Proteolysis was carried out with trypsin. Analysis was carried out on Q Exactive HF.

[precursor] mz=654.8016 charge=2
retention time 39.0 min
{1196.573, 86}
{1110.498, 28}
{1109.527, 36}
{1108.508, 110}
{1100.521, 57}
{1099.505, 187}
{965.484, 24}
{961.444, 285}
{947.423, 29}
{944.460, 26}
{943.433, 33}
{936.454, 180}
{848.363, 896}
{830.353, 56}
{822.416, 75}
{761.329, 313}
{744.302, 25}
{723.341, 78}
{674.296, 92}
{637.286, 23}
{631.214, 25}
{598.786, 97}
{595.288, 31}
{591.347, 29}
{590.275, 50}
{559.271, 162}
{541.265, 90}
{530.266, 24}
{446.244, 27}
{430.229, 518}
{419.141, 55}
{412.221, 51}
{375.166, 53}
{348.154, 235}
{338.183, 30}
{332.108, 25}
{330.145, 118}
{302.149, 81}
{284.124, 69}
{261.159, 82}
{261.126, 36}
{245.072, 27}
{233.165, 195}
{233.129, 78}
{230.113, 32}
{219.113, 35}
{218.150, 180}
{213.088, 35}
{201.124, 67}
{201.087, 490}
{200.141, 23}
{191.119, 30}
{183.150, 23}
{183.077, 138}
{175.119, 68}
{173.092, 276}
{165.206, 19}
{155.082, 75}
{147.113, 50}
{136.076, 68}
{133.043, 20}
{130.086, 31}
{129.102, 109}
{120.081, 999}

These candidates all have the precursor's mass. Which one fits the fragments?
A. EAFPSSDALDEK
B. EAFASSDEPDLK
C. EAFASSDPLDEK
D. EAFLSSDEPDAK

Answer: D

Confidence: 99%
Labelled peaks: Imm-F 120.081, y1-H2O 129.102, y1-NH3 130.086, y1 147.113, a2 173.092, b2-H2O 183.077, internal AF-CO 191.119, y2-H2O 200.141, b2 201.087, y2-NH3 201.124, internal PD 213.088, y2 218.150, internal AF 219.113, internal FL-CO 233.165, internal FL 261.159, internal PDA 284.124, b3-H2O 330.145, internal SDE 332.108, b3 348.154, y4-H2O 412.221, internal SSDE 419.141, y4 430.229, b5-H2O 530.266, y5-H2O 541.265, y5 559.271, y11²⁺ 590.275, y6 674.296, y7-NH3 744.302, y7 761.329, y8-H2O 830.353, y8 848.363, y9-H2O 943.433, y9 961.444, y10 1108.508